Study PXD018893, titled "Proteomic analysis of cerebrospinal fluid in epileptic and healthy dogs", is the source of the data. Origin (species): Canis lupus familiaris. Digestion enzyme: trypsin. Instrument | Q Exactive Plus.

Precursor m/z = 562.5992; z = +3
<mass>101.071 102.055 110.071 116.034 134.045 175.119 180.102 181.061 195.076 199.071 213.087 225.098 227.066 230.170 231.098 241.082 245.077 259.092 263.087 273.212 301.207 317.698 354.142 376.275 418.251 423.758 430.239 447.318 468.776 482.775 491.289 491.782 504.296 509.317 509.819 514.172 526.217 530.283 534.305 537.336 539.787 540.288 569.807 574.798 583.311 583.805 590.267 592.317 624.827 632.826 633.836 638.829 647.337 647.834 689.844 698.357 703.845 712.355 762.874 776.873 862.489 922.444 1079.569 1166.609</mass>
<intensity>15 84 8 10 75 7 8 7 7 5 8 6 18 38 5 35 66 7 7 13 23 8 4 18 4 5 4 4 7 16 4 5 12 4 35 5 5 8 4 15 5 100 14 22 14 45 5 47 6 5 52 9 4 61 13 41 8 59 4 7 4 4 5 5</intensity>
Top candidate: (tmt)-APRPPSEDSQEED
How sure: 0.99
Molecular formula: C66[13C]4H109N18[15N]O29; Share of listed intensity explained: 64%; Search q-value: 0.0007; Precursor neutral mass: 1684.776 Da; Order not fixed by the main ion series: P2-S6
Annotated peaks: 134.045 (y1); 263.087 (y2); 301.207 (b1); 418.251 (b6 2+); 482.775 (b7 2+); 1079.569 (b8); 540.288 (b8 2+); 1166.609 (b9); 583.805 (b9 2+); 647.834 (b10 2+); 712.355 (b11 2+); 776.873 (b12 2+); 116.034 (y1-H2O); 245.077 (y2-H2O); 537.336 (b3-NH3); 317.698 (b4-NH3 2+); 574.798 (b9-H2O 2+); 638.829 (b10-H2O 2+); 703.845 (b11-NH3 2+); 273.212 (a1); 231.098 (int. EE-CO); 241.082 (int. EE-H2O); 259.092 (int. EE); 526.217 (int. PPSED); 101.071 (imm(Q)); 102.055 (imm(E)); 230.170 (intact tag)